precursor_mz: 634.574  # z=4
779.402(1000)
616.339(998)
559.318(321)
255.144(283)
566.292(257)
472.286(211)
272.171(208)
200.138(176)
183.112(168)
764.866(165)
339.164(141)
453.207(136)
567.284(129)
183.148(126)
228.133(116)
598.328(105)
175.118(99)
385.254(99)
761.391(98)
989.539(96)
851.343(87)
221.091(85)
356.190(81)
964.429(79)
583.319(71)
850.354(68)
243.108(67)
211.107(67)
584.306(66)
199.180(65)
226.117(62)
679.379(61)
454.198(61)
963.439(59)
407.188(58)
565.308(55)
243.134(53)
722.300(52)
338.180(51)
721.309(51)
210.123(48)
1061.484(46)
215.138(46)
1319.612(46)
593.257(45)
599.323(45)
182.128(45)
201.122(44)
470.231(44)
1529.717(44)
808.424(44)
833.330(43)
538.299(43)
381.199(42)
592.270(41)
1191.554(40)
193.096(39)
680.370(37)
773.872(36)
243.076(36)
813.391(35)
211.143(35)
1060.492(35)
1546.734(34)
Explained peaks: y1 +R at 175.12 | y2 +P at 272.17 | y3 +L at 385.25 | y4 +S at 472.29 | y5 +S at 559.32 | y6 +G at 616.34 | y7 +Y at 779.40 | y9 +PI at 989.54 | b2 +QV at 228.13 | b3 +Q at 356.19 | b4 +N at 470.23 | b5 +L at 583.32 | b13 at 1546.73 | b13(2+) at 773.87 | y2-NH3 at 255.14 | y6-H2O at 598.33 | y7-H2O at 761.39 | y7-H2O(2+) at 381.20 | b2-H2O at 210.12 | b2-NH3 at 211.11 | b3-H2O at 338.18 | b3-NH3 at 339.16 | b4-NH3 at 453.21 | b5-H2O at 565.31 | b5-NH3 at 566.29 | b6-NH3 at 679.38 | b7-NH3 at 808.42 | b13-NH3 at 1529.72 | b13-H2O(2+) at 764.87 | b14-H2O(2+) at 813.39 | a2 at 200.14 | internal SL-H2O at 183.11 | internal PI-CO at 183.15 | internal YG-CO at 193.10 | internal SL at 201.12 | internal PI at 211.14 | internal LE-CO at 215.14 | internal YG at 221.09 | internal QN at 243.11 | internal LE at 243.13 | internal N(deam)KY at 407.19
Leading candidate: QVQNLLEEAN(deam)KYDPIYGSSLPR - 0.80; else QVQN(deam)LLEEANKYDPIYGSSLPR - 0.05

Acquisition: Sampled organism(s): Saccharomyces cerevisiae. Experimental condition: material: purified Dot1p protein (gel band). Protein digestion was performed with trypsin. The experiment used Q Exactive HF as its mass spectrometer.